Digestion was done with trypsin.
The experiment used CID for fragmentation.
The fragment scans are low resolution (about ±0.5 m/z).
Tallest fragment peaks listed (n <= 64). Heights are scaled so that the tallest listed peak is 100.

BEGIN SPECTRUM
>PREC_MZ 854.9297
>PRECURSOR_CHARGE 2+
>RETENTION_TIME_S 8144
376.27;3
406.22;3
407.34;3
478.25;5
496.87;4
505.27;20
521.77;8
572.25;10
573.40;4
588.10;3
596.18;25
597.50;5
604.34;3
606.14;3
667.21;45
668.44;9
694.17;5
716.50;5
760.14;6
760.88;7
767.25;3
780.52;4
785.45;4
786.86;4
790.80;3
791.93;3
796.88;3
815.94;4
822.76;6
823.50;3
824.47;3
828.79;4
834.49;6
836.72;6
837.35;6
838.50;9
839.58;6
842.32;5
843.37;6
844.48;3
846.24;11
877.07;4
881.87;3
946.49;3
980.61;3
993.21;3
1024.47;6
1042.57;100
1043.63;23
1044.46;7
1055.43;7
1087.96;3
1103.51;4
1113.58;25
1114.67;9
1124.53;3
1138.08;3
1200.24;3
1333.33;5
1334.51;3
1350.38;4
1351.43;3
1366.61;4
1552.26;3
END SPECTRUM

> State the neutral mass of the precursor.
1707.845 Da, which is the difference m/z − 1.00728 multiplied by 2.

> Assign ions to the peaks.
y7 1042.57
b5 667.21
b4 596.18
y8 1113.58
y7 iso1 1043.63
y8 iso1 1114.67
y7++ 521.77
b7-H2O 843.37
y7-H2O 1024.47
b9 1103.51
y1 376.27
b7-H2O iso1 844.48

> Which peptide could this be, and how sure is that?
[Acetyl]-M[Oxidation]FC[Carbamidomethyl]VAPPELETK[TMT6plex] [90%]

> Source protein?
Phosphoribosyl pyrophosphate synthase-associated protein 2 (Prpsap2, Q8R574, Mus musculus), residues 1 to 12.

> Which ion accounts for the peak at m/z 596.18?
The signal at m/z 596.18 corresponds to b4, namely the first 4 residues (MFCV), charge 1+.

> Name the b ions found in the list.
b4, b5 and b9.